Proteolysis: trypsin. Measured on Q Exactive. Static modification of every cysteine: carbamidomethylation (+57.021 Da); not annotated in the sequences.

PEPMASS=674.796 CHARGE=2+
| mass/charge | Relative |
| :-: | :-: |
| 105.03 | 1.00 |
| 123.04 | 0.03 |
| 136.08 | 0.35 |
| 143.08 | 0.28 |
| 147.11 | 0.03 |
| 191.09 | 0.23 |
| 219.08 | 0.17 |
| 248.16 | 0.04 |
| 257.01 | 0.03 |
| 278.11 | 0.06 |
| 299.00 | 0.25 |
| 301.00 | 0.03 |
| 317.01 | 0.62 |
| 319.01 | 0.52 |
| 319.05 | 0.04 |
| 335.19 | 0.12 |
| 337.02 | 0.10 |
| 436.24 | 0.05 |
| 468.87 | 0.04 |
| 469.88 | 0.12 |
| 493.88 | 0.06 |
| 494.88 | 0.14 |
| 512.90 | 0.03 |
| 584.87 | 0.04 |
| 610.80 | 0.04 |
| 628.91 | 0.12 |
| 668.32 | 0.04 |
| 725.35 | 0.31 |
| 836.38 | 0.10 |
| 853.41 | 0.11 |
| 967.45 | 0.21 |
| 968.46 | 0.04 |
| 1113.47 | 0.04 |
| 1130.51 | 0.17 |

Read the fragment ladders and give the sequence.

The precursor ion (m/z 674.796, charge 2+) has a neutral mass of 1347.577 Da.

y ions: C-terminus first, starting mass water plus a proton (19.018):
y1 147.11: +128.09 = K
y2 248.16: +101.05 = T
y3 335.19: +87.03 = S
y4 436.24: +101.05 = T
y6 668.32: +232.08 = a gap consistent with M + T
y7 725.35: +57.03 = G
y8 853.41: +128.06 = Q
y9 967.45: +114.04 = N
y10 1130.51: +163.06 = Y
Delta mass, final y ion to intact peptide (MH+): 218.07 = a gap consistent with A + M(+15.99), or M + S

Together the steps give <gap 218.07>YNQG<gap 232.08>TSTK, with each open stretch written as its mass.

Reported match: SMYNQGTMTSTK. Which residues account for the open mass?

Gap 218.07 -> SM (218.073)
Gap 232.08 -> TM (232.088)
The whole peptide comes to 1347.580 Da, against 1347.577 measured.

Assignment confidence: high
Peak identities:
  147.11 y1
  248.16 y2
  335.19 y3
  436.24 y4
  668.32 y6
  725.35 y7
  853.41 y8
  967.45 y9
  1130.51 y10
  219.08 b2
  836.38 y8-NH3
  191.09 a2
  136.08 immonium Y